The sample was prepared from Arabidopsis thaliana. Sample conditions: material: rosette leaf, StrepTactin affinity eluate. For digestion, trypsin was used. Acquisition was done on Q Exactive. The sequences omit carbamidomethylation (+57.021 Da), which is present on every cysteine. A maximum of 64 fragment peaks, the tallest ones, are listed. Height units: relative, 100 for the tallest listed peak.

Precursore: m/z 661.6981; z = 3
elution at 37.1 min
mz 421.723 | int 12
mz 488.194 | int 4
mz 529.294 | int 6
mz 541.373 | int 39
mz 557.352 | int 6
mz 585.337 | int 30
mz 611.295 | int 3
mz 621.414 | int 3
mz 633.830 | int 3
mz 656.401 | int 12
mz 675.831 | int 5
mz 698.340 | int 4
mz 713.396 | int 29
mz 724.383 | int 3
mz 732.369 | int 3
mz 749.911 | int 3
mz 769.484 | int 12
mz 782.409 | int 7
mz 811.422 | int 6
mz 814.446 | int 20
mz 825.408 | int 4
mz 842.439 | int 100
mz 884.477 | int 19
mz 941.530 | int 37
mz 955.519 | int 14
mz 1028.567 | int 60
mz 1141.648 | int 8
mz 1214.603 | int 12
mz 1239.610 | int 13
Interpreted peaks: 421.723 -> b_7^2 | 541.373 -> y_5 | 585.337 -> b_5 | 656.401 -> y_6 | 713.396 -> b_6 | 769.484 -> y_7 | 814.446 -> a_7 | 825.408 -> b_7-NH3 | 842.439 -> b_7 | 941.530 -> y_9 | 955.519 -> b_8 | 1028.567 -> y_10 | 1141.648 -> y_11 | 1214.603 -> b_11
Best candidate: SREVLQELSGDLDPIIAK - 90%
Mods: none
Elemental formula: C86H147N23O30
Precursor mass error: +2.0 ppm
Cleavages seen: 8 of 17
Residues the ladder does not order: S1-L5, G10-D11, P14-K18